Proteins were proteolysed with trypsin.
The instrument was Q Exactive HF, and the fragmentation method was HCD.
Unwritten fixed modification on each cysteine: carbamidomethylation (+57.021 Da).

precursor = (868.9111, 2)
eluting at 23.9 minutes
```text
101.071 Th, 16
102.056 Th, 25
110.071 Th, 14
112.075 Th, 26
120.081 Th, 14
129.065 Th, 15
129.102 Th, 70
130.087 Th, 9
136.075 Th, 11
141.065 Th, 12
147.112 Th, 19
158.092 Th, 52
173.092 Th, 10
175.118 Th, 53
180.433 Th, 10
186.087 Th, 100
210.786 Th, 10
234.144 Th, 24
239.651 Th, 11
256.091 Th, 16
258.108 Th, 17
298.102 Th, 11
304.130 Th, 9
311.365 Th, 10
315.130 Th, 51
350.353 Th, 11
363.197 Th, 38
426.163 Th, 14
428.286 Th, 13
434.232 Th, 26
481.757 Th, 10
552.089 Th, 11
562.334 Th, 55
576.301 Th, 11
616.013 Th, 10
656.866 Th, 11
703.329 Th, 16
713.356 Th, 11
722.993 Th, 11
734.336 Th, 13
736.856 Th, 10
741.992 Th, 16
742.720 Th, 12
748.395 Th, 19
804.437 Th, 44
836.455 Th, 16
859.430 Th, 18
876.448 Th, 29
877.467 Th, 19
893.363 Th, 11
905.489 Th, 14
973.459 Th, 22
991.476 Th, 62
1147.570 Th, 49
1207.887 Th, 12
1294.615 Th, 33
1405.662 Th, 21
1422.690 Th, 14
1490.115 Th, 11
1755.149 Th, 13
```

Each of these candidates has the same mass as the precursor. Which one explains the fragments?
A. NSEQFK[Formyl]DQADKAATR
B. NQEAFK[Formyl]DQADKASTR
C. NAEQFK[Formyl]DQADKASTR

C, which is NAEQFK[Formyl]DQADKASTR. Ion types: b and y; matched: 1 for A, 9 for B and 12 for C.

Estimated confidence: fairly high
Peaks accounted for: 175.118: y1; 363.197: y3; 434.232: y4; 562.334: y5; 748.395: y7; 876.448: y8; 991.476: y9; 1147.570: y10; 1294.615: y11; 1422.690: y12; 186.087: b2; 315.130: b3; 859.430: y8-17; 973.459: y9-18; 1405.662: y12-17; 703.329: y12-17(2+); 298.102: b3-17; 426.163: b4-17; 158.092: a2; 258.108: int. EQ; 101.071: imm Q; 102.056: imm E; 120.081: imm F